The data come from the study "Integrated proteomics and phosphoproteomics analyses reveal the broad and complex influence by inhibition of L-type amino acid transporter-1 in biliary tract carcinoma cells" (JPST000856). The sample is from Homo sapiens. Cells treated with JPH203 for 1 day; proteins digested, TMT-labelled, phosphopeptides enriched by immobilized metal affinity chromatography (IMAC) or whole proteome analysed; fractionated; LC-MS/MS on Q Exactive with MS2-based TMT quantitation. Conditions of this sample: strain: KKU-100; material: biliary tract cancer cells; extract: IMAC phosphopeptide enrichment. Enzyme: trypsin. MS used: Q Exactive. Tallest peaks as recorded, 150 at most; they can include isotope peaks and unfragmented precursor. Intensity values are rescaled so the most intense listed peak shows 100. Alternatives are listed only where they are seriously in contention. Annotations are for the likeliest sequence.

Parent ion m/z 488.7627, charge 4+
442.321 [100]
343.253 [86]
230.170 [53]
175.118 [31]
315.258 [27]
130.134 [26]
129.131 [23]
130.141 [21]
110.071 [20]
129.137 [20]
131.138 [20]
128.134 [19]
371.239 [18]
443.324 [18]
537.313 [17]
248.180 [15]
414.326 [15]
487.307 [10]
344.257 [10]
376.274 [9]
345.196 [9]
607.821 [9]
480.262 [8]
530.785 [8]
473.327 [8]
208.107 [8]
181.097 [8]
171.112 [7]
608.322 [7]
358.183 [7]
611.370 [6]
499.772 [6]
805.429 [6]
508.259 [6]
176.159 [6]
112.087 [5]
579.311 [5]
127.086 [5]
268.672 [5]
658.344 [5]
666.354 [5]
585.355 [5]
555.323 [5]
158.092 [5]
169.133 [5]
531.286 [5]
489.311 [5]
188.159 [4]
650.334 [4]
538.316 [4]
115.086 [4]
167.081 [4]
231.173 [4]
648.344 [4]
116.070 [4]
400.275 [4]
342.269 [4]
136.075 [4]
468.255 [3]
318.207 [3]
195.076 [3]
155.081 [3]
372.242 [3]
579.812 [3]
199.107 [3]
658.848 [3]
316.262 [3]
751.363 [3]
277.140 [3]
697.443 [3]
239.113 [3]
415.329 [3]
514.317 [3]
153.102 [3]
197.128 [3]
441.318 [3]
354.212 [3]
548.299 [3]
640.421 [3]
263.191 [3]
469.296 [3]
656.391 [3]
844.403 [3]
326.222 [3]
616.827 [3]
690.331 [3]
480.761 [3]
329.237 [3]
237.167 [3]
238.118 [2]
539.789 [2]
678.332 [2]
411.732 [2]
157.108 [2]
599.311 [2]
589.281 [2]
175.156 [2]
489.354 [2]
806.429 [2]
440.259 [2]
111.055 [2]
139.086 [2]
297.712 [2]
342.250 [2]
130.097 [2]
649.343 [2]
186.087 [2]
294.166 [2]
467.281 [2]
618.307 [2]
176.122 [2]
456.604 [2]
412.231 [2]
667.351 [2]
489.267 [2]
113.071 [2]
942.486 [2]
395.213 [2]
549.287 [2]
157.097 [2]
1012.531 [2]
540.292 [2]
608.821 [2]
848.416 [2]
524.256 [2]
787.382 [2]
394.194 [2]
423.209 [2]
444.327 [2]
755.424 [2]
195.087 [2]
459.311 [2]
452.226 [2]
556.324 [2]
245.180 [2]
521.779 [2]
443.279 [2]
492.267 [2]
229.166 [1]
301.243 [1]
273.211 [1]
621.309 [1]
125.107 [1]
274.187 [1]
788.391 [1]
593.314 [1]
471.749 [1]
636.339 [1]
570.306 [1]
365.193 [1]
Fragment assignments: 110.071 = imm H, 112.087 = imm R-NH3, 127.086 = GP-CO internal, 128.134 = reporter ion, 129.131 = reporter ion, 129.137 = reporter ion, 130.134 = reporter ion, 130.141 = reporter ion, 131.138 = reporter ion, 155.081 = GP internal, 157.108 = y1-H2O, 158.092 = y1-NH3, 169.133 = VP-CO internal, 171.112 = PT-CO internal, 175.118 = y1, 176.122 = y1 isotope, 181.097 = PT-H2O internal, 197.128 = VP internal, 199.107 = PT internal, 230.170 = tag ion, 231.173 = tag ion isotope, 239.113 = TH internal, 274.187 = y2, 294.166 = HR internal, 315.258 = a1, 316.262 = a1 isotope, 343.253 = b1, 344.257 = b1 isotope, 354.212 = y3-NH3, 371.239 = y3, 372.242 = y3 isotope, 395.213 = THR internal, 411.732 = y7-H3PO4++, 412.231 = y7-H3PO4++ isotope, 414.326 = a2, 415.329 = a2 isotope, 423.209 = HRE internal, 440.259 = y4-H3PO4, 442.321 = b2, 443.324 = b2 isotope, 444.327 = b2 2nd isotope, 480.262 = y8-H3PO4++, 480.761 = y8-H3PO4++ isotope, 492.267 = PTHR internal, 524.256 = THRE internal, 530.785 = y9-H3PO4++, 531.286 = y9-H3PO4++ isotope, 537.313 = y5-H3PO4, 538.316 = y5-H3PO4 isotope, 579.311 = y10-H3PO4++, 579.812 = y10-H3PO4++ isotope, 593.314 = b14+++, 607.821 = y11-H3PO4++, 608.322 = y11-H3PO4++ isotope, 608.821 = y11-H3PO4++ 2nd isotope, 621.309 = PTHRE internal, 640.421 = b4, 658.344 = y12-H3PO4++, 658.848 = y12-H3PO4++ isotope, 666.354 = y6-H3PO4, 697.443 = b5
Peptide matches:
#1 [TMT6plex]-LVPTGPTHREPS[Phospho]PVR: 99%
PTMs: a TMT 6/10/11-plex tag on the N-terminus and phosphorylation on S12
Elemental formula: C80[13C]4H140N24[15N]O26P
Precursor mass error: -1.4 ppm
Share of listed intensity explained: 70%
Bond coverage: 7 of 14
From protein: Palmitoyltransferase ZDHHC5 (ZDHHC5, Q9C0B5)
Residues: 518-532